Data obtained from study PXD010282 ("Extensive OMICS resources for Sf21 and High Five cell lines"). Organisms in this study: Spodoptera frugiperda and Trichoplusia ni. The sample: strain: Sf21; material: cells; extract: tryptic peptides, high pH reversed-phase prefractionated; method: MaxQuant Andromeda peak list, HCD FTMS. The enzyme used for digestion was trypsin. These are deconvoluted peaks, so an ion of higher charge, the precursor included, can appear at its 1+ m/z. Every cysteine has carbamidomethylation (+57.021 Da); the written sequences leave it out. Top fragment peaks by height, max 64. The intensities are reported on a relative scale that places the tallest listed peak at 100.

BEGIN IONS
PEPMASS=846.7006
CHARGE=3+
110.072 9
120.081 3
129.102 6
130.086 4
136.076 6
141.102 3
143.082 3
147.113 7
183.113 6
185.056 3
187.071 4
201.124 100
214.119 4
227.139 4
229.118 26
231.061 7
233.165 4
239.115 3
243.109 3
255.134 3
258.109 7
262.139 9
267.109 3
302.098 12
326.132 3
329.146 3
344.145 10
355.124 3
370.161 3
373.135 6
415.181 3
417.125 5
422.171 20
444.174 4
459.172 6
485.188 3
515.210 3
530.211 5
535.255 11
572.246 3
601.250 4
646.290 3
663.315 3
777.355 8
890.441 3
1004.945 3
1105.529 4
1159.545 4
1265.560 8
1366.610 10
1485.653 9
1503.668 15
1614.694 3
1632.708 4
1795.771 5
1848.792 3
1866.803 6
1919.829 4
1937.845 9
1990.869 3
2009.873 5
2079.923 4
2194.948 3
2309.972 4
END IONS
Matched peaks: 147.113 -> y1 | 262.139 -> y2 | 422.171 -> y3 | 535.255 -> y4 | 663.315 -> y5 | 777.355 -> y6 | 890.441 -> y7 | 1105.529 -> y9 | 1265.560 -> y10 | 1366.610 -> y11 | 1503.668 -> y12 | 1632.708 -> y13 | 1795.771 -> y14 | 1866.803 -> y15 | 1937.845 -> y16 | 1004.945 -> y17 2+ | 2079.923 -> y18 | 2194.948 -> y19 | 2309.972 -> y20 | 229.118 -> b2 | 344.145 -> b3 | 459.172 -> b4 | 530.211 -> b5 | 601.250 -> b6 | 129.102 -> y1-H2O | 130.086 -> y1-NH3 | 646.290 -> y5-NH3 | 1485.653 -> y12-H2O | 1614.694 -> y13-H2O | 1848.792 -> y15-H2O | 1919.829 -> y16-H2O | 1990.869 -> y17-H2O | 326.132 -> b3-H2O | 201.124 -> a2 | 143.082 -> AA internal | 187.071 -> DA internal | 214.119 -> AAA internal | 231.061 -> DD internal | 239.115 -> HT internal | 243.109 -> NQ internal | 258.109 -> DAA internal | 267.109 -> EH internal | 302.098 -> DDA internal | 329.146 -> DAAA internal | 373.135 -> DDAA internal | 415.181 -> LDDA internal | 110.072 -> imm H | 136.076 -> imm Y
Proposed sequence: DLDDAAAAYEHTCTNLNQLCDK [very high, 99%]
Modifications: only the fixed ones
Calculated monoisotopic mass: 2537.0799 Da
Precursor error: +0.0 ppm
Explained intensity: 87%
Backbone bonds with an ion: 19 of 21
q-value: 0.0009
Order not fixed by the main ion series: D1-L2, T14-N15